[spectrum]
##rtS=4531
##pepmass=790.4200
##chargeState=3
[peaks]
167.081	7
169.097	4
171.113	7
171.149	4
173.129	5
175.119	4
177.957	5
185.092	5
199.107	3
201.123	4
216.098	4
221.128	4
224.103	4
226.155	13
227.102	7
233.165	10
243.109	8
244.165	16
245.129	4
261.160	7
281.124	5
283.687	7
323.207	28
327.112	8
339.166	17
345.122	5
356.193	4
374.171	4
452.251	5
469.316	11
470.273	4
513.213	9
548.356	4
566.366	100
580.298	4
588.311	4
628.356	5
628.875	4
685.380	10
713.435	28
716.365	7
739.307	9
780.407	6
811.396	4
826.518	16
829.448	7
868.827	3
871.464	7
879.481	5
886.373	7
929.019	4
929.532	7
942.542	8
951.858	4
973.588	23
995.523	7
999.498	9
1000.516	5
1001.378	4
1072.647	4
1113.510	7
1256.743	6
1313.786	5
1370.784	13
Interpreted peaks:
ion	m/z
y2	244.165
y4	469.316
y5	566.366
y5^2+	283.687
y6	713.435
y7	826.518
y8	973.588
y9	1072.647
y11	1256.743
y11^2+	628.875
y13	1370.784
y17^2+	929.019
b2	185.092
b3	345.122
b5	513.213
b7	739.307
b8	886.373
b11	1113.510
y2-18	226.155
b2-18	167.081
b3-18	327.112
int. PA	169.097
int. LG	171.113
int. PE-28	199.107
int. PE	227.102
int. FL-28	233.165
int. FP	245.129
int. FL	261.160
int. PPK	323.207
int. PEF	374.171
int. FPPK	470.273
ID: PSC(cam)PAPEFLGGPSVFLFPPKPK, secure
PTMs: carbamidomethylation on C3 | Molecular formula: C114H169N25O28S | Source protein: Immunoglobulin heavy constant gamma 4 (IGHG4, P01861) | Protein's organism: Homo sapiens | Observed mass: 2368.238 Da | Order not shown by the fragments: P1-S2, P4-A5, P6-E7, P12-S13, P19-K20, P21-K22

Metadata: The origin of the sample is Homo sapiens. The sample: material: serum antibodies; extract: desmoglein affinity column unbound fraction; method: LC-MS/MS, Q Exactive Plus. Fragmentation by HCD.